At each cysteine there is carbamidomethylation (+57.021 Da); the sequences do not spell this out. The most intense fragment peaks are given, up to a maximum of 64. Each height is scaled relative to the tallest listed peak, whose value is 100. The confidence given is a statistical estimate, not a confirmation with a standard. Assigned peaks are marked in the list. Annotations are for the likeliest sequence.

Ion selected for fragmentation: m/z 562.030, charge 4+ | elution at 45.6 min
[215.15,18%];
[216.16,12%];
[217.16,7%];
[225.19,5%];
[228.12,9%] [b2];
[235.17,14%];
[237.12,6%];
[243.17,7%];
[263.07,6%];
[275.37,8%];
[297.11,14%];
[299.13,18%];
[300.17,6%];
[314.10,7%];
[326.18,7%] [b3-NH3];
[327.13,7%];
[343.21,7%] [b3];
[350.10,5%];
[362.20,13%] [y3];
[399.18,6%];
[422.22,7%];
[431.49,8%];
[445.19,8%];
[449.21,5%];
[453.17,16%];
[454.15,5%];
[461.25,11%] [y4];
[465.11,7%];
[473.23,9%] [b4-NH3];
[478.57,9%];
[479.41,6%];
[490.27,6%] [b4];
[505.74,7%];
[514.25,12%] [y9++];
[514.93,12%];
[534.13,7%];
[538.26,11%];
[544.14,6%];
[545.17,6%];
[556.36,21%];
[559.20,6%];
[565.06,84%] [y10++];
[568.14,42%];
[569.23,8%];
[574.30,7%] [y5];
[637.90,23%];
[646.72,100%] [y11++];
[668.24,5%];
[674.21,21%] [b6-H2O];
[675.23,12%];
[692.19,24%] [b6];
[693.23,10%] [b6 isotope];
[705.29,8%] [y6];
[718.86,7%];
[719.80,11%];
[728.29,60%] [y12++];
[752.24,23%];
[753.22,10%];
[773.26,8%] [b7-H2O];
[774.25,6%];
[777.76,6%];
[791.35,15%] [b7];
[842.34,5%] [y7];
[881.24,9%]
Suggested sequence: QVDFSDVYYTANHMIVSKK (99%)
Formula: C101H153N25O31S | Intensity explained: 48% | Bond coverage: 13 of 18 | Residues the ladder does not order: Q1-V2, S5-D6, A11-N12, S17-K19

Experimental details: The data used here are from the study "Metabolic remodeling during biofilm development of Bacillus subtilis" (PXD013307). The sample was prepared from Bacillus subtilis subsp. subtilis NCIB 3610 = ATCC 6051 = DSM 10. Conditions of this sample: strain: NCIB 3610; material: pellicle biofilm cells; time: 32 h. Digestion was done with trypsin. MS2 fragmentation method: HCD. Expect fragment mass errors of up to 0.5 m/z.